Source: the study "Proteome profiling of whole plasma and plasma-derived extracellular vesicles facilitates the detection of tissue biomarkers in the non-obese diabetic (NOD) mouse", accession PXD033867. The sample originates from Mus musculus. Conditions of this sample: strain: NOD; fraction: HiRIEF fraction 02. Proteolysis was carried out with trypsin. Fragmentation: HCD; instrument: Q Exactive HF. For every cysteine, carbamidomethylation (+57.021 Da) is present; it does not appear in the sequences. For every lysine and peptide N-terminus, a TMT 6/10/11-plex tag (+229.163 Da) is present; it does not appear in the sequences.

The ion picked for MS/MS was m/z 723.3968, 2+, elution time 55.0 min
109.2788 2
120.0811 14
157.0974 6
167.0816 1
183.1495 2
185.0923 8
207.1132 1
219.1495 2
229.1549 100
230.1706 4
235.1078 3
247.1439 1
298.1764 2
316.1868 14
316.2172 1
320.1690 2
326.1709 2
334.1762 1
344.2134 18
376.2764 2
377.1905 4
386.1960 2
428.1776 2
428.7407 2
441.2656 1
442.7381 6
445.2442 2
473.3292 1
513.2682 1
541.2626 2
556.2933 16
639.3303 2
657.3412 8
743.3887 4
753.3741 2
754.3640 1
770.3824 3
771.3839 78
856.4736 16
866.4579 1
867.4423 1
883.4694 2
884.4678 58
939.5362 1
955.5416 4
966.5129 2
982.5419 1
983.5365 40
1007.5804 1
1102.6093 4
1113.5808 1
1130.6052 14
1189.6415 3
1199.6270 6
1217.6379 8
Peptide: NPDTNIVFSPL
Estimated confidence: 0.99
Other contenders: none found
Modifications: only the fixed ones
Molecular formula: C63[13C]4H105N14[15N]O20
Explained intensity: 93%
Cleavages seen: 9 of 10
Residues whose order the peaks leave open: P10-L11
Fragment annotation:
y2	229.15
b5	771.38
b6	884.47
b7	983.54
b1	344.21
b3	556.29
a6	856.47
y3	316.19
b8	1130.61
immonium F	120.08
internal SP	185.09
b4	657.34
b9	1217.64
b9-H2O	1199.63
internal SP-CO	157.10
tag ion	230.17
a7	955.54
a8	1102.61
a5	743.39
a9	1189.64
internal FS	235.11
internal PDTNI	541.26
b7-NH3	966.51
b5-H2O	753.37
y4-H2O	445.24
b4-H2O	639.33
internal VF-CO	219.15
internal PDTN	428.18
y3-H2O	298.18
internal VFS	334.18
b5-NH3	754.36
internal FS-CO	207.11
b6-NH3	867.44
internal VF	247.14
a1	316.22
b8-NH3	1113.58
b6-H2O	866.46
b2	441.27
internal SP-H2O	167.08